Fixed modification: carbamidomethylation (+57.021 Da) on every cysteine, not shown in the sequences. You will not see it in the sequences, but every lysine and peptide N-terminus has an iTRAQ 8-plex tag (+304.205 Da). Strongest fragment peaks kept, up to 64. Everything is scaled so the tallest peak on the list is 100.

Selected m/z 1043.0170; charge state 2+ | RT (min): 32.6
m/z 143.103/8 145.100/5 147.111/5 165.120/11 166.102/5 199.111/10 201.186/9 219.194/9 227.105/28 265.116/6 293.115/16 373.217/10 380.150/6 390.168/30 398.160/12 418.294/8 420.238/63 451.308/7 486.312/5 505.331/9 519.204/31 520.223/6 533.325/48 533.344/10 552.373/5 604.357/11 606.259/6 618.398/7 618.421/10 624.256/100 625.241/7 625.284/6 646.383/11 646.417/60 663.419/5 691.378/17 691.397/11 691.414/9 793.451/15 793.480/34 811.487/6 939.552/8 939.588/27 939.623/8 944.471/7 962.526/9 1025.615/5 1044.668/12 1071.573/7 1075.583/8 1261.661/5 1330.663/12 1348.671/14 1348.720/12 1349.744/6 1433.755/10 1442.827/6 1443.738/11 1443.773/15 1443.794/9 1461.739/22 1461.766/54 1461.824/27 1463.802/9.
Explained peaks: 624.256 -> y5, 1461.766 -> b12, 533.325 -> b2, 390.168 -> int PEY, 1443.773 -> b12-H2O, 1348.671 -> b11, 398.160 -> y3, 1330.663 -> b11-H2O, 691.397 -> b4, 604.357 -> b3, 962.526 -> b7, 505.331 -> a2, 418.294 -> b1, 1075.583 -> b8, 380.150 -> y3-H2O, 1261.661 -> b10
Sequence: LDASPSSLGESIPEYES - 99%
PTMs: only the fixed ones | Elemental formula: C83[13C]7H141N20[15N]O35 | Residues whose order the peaks leave open: P5-S7, G9-E10, P13-E14, Y15-S17

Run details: Species of origin: Arachis hypogaea. Conditions of this sample: run type: fraction series; material: shell; extract: high-pH reversed-phase peptide fraction; itraq channels: mixed treatment conditions. Digest: trypsin. Data were collected on TripleTOF 5600.